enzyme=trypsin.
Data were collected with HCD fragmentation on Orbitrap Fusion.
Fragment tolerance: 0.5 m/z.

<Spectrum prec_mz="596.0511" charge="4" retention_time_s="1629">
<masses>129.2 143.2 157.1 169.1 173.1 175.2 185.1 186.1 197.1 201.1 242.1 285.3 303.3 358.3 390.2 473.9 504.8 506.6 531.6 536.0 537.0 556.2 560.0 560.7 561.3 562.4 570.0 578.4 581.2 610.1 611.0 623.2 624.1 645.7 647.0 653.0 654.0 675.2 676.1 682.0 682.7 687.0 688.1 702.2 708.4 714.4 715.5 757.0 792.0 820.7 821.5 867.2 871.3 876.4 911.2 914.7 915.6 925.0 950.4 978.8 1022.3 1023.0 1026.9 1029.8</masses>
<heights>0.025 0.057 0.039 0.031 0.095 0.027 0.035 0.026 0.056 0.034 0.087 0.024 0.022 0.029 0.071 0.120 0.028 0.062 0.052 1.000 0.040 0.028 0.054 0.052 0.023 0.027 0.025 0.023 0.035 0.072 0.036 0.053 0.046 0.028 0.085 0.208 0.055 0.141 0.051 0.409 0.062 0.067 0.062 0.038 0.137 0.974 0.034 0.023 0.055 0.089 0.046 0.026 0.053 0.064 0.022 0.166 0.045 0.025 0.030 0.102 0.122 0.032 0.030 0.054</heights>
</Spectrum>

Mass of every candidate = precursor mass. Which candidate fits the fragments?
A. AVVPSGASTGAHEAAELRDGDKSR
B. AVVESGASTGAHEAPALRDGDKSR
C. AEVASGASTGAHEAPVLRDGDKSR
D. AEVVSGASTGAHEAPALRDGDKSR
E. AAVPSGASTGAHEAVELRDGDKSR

E, i.e. AAVPSGASTGAHEAVELRDGDKSR. Matched b and y ions per candidate: 8 for A, 8 for B, 10 for C, 9 for D and 23 for E.

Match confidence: 0.99
Ions assigned:
* 175.2 = y1
* 390.2 = y3
* 562.4 = y5
* 473.9 = y8^2
* 792.0 = y14^2
* 820.7 = y15^2
* 914.7 = y17^2
* 978.8 = y19^2
* 653.0 = y19^3
* 1022.3 = y20^2
* 682.0 = y20^3
* 143.2 = b2
* 242.1 = b3
* 157.1 = y1-H2O
* 647.0 = y19-H2O^3 or y19-NH3^3
* 708.4 = y21-H2O^3 or y21-NH3^3
* 714.4 = y21^3 or a9